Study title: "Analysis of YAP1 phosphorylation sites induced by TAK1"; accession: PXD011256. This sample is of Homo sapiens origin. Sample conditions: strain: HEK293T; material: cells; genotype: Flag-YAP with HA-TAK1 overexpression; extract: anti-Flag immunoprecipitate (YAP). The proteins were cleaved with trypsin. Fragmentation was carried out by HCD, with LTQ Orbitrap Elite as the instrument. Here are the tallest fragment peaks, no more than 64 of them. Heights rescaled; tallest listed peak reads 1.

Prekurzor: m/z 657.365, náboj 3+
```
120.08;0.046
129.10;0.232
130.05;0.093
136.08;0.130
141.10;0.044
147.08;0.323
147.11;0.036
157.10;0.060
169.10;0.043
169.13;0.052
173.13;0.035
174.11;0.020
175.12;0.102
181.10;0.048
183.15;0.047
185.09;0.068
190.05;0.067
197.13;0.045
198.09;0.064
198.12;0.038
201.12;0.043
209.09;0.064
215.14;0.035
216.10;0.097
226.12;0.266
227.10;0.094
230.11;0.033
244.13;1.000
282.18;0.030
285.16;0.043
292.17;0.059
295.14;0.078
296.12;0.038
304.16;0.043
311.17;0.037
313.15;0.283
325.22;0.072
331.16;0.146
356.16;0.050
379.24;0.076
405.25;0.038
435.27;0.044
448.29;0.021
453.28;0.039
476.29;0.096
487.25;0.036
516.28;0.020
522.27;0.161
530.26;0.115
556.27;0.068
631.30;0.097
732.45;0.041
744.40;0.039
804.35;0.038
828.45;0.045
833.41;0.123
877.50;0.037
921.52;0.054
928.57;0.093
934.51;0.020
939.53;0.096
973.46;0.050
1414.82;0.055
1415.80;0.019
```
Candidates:
- ISQSAPVKQPPPLAPQSPQ, good, 90%
Monoisotopic mass: 1969.0633 Da
Backbone bonds with an ion: 8 of 18
Protein: Transcriptional coactivator YAP1 (YAP1, P46937)
Residues whose order the peaks leave open: I1-S2, Q3-A5, P6-Q9, P11-A14, P15-Q16
Peak identities: 147.08 [y1] | 244.13 [y2] | 331.16 [y3] | 556.27 [y5] | 934.51 [y9] | 201.12 [b2] | 487.25 [b5] | 939.53 [b9] | 1414.82 [b14] | 130.05 [y1-NH3] | 226.12 [y2-H2O] | 227.10 [y2-NH3] | 313.15 [y3-H2O] | 311.17 [b3-H2O] | 921.52 [b9-H2O] | 173.13 [a2] | 141.10 [internal AP-CO] | 157.10 [internal SP-CO] | 169.10 [internal AP] | 169.13 [internal PV-CO] | 185.09 [internal SP] | 197.13 [internal PV] | 198.09 [internal SQ-H2O] | 216.10 [internal SQ] | 282.18 [internal PLA] | 292.17 [internal PPP] | 325.22 [internal PVK] | 379.24 [internal PPLA] | 405.25 [internal PPPL] | 453.28 [internal PVKQ] | 476.29 [internal PPPLA]